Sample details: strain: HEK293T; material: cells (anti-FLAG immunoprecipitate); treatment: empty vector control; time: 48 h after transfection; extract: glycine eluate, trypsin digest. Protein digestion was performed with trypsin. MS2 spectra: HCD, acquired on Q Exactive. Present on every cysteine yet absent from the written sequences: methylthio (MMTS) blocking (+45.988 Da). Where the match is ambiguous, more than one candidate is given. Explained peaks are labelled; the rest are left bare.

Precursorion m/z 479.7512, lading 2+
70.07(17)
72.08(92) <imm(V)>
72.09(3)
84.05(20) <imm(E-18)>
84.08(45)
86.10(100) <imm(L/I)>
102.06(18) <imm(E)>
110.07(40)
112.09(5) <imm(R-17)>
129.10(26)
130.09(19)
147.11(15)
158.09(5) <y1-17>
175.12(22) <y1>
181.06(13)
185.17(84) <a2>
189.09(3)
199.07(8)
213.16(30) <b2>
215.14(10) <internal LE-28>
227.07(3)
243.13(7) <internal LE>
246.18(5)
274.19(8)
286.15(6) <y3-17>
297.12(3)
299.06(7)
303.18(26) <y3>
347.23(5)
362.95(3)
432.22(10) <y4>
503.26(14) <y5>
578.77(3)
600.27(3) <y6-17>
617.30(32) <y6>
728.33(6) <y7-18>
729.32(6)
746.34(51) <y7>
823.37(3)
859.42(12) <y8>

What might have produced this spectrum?
- VLENAEGAR - 99%

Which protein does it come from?
Stress-70 protein, mitochondrial (HSPA9, P38646), residues 77 to 85.

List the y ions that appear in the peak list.
y1, y3, y4, y5, y6, y7 and y8.

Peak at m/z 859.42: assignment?
m/z: 859.42 | Ion: y8 | Description: the last 8 residues (LENAEGAR), charge 1+

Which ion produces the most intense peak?
The peak at m/z 86.10 is imm(L/I): the immonium ion of leucine or isoleucine.